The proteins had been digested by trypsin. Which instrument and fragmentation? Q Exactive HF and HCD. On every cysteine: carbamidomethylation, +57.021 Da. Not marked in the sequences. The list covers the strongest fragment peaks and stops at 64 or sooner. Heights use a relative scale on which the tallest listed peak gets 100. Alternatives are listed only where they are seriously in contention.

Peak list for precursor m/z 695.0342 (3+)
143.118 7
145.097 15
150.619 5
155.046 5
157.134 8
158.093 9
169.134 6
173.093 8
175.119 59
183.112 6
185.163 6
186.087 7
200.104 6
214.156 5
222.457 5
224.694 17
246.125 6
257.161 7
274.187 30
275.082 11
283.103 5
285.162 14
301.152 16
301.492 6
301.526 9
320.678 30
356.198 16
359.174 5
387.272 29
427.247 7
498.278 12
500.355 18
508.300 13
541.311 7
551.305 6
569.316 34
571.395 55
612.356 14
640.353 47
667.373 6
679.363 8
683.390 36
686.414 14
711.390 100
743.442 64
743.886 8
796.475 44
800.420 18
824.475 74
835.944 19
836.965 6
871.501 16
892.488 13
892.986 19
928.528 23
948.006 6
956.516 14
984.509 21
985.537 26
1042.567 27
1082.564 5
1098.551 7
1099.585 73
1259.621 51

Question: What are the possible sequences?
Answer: RGGGIGAAALCGGGGQGDALIVR
Conf.: 0.99
Runners-up: n/a

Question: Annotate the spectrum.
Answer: y1 175.119 | y2 274.187 | y3 387.272 | y4 500.355 | y5 571.395 | y6 686.414 | y7 743.442 | y8 871.501 | y9 928.528 | y10 985.537 | y11 1042.567 | y12 1099.585 | y13 1259.621 | b6 498.278 | b7 569.316 | b7++ 285.162 | b8 640.353 | b8++ 320.678 | b9 711.390 | b9++ 356.198 | b10 824.475 | b11 984.509 | b13 1098.551 | y1-NH3 158.093 | y2-NH3 257.161 | y8-H2O++ 427.247 | y12-NH3 1082.564 | b7-H2O 551.305 | a8 612.356 | a10 796.475 | a11 956.516 | int GQ 186.087 | int GAA 200.104 | int CGG 275.082

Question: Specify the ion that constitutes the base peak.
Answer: Assignment for m/z 711.390: b9, i.e. the first 9 residues (RGGGIGAAA), charge 1+.

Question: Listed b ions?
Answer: b6, b7, b8, b9, b10, b11 and b13.

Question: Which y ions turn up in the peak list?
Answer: y1, y2, y3, y4, y5, y6, y7, y8, y9, y10, y11, y12 and y13.